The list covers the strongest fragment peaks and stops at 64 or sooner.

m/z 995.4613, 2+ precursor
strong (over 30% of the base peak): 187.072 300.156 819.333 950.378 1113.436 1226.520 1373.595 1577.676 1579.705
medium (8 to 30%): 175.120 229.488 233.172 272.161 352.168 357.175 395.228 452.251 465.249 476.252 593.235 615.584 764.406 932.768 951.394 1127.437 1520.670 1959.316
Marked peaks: 175.120 [y1 +R], 593.235 [y4 +C(+57.02)EE], 819.333 [y6 +PE], 950.378 [y7 +M], 1113.436 [y8 +Y], 1226.520 [y9 +I], 1373.595 [y10 +F], 1520.670 [y11 +F], 1577.676 [y12 +G], 187.072 [b2 +EG], 300.156 [b3 +L], 764.406 [b7], 395.228 [b4-H2O], 452.251 [b5-H2O], 272.161 [a3], 352.168 [int GFF], 465.249 [int IGFF]
What it could be:
1. EGLIGFFIYMPEC(+57.02)EER - 0.99
Mods: carbamidomethylation on C13; Chemical formula: C90H132N20O27S2; Precursor error: +3.4 ppm; Share of listed intensity explained: 82%; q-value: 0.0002; Measured neutral mass: 1988.908 Da; Residues the ladder does not order: E1-G2, P11-E12, C13-E15

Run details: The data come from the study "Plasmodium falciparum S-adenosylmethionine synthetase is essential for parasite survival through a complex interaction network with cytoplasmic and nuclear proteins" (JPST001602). Conditions of this sample: organism: Plasmodium falciparum; strain: NF54; extract: streptavidin pull-down of biotinylated proteins; method: nanoLC-MS/MS Orbitrap Exploris 480 DDA positive mode. The sample was digested using trypsin. Note that fragmentation was by HCD.